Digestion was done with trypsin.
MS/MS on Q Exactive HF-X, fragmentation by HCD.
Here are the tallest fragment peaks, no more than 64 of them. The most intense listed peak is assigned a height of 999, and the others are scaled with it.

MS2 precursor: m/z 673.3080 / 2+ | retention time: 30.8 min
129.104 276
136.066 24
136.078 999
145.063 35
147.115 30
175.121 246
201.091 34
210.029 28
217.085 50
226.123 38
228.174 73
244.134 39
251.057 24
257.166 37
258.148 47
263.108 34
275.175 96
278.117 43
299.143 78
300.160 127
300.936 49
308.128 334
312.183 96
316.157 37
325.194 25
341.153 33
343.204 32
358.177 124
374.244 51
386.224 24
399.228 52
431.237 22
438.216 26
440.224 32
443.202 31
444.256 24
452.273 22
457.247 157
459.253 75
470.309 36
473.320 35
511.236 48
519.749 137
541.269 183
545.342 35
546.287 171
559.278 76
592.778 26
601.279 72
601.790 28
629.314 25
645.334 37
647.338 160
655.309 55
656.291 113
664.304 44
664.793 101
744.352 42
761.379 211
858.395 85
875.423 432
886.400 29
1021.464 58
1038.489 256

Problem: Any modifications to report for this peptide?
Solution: No, none.

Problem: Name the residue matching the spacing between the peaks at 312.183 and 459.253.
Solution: A difference of 147.070 is observed; it matches phenylalanine (F), residue mass 147.068.

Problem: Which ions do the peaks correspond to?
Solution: 136.078 Imm-Y; 145.063 b2; 175.121 y1; 278.117 YN internal; 308.128 b3; 312.183 y2; 438.216 y7^2; 459.253 y3; 511.236 y8-NH3^2; 519.749 y8^2; 546.287 y4; 601.279 y9^2; 647.338 y5; 664.304 p-H2O^2; 664.793 p-NH3^2; 744.352 y6-NH3; 761.379 y6; 858.395 y7-NH3; 875.423 y7; 1021.464 y8-NH3; 1038.489 y8

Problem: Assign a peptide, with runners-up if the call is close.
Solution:
* SGYYNNTSFHR - very high

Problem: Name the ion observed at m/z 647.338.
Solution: The ion y5 accounts for m/z 647.338: the last 5 residues (TSFHR), charge 1+.